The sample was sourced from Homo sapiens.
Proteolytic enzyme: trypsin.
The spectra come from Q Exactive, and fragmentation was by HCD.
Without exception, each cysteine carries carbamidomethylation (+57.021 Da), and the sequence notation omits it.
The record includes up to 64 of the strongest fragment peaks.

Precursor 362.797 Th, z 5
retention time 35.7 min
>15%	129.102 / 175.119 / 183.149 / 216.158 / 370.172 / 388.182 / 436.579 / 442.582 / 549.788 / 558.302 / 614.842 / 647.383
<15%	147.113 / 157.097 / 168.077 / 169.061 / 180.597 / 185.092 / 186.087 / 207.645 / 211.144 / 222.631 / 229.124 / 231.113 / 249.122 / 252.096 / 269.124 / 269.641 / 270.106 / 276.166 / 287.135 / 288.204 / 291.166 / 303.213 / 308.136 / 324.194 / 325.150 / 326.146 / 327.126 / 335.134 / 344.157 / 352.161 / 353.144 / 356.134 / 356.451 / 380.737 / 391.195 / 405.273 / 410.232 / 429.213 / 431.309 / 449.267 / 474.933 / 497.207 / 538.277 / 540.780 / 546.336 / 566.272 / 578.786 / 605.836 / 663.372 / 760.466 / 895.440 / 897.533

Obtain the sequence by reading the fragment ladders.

Taking the precursor at m/z 362.797 with its charge of 5+, we get a neutral mass of 1808.949 Da.

The y ladder begins at 19.018 (water plus a proton) and is read from the C-terminus:
y1 175.119: +156.101 = R
y2 303.213: +128.094 = K
y3 431.309: +128.096 = K
y4 546.336: +115.027 = D
y5 647.383: +101.047 = T
y6 760.466: +113.083 = L/I
y7 897.533: +137.067 = H
Taking the last y ion from MH+ leaves 912.42 = unidentified residues

The b-ion series, read from the N-terminus, with a start of 1.007 (one proton):
b2 186.087: +185.080 = a gap (could be A + N, or G + Q, in either order)
b3 287.135: +101.048 = T
b4 388.182: +101.047 = T

Across the two ladders, b 388.182 to the complement of y 897.533: 525.25 = unidentified residues

Combined: [185.080 Da]TT[525.25 Da]HLTDKKR. These steps give only the mass of each gap. L stands for leucine or isoleucine, which have the same mass.

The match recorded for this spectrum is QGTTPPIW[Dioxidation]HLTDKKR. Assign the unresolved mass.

185.080 = QG (calculated 185.080)
525.25 = PPIW[Dioxidation] (calculated 525.259)
Whole peptide: calculated 1808.953 Da, measured 1808.949.

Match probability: 90%
Ion assignments: 168.077 b2-H2O, 169.061 b2-NH3, 175.119 y1, 183.149 int(PI-CO), 186.087 b2, 207.645 y3-NH3²⁺, 211.144 int(PI), 216.158 y3²⁺, 269.124 b3-H2O, 270.106 b3-NH3, 287.135 b3, 303.213 y2, 324.194 y5²⁺, 356.134 int(W[Dioxidation]H), 370.172 b4-H2O, 380.737 y6²⁺, 388.182 b4, 410.232 y9³⁺, 429.213 int(PIW[Dioxidation]), 431.309 y3, 442.582 y10³⁺, 449.267 y7²⁺, 474.933 y11³⁺, 546.336 y4, 549.788 y8-NH3²⁺, 558.302 y8²⁺, 566.272 int(PIW[Dioxidation]H), 605.836 y9-H2O²⁺, 614.842 y9²⁺, 647.383 y5, 663.372 y10²⁺, 760.466 y6, 897.533 y7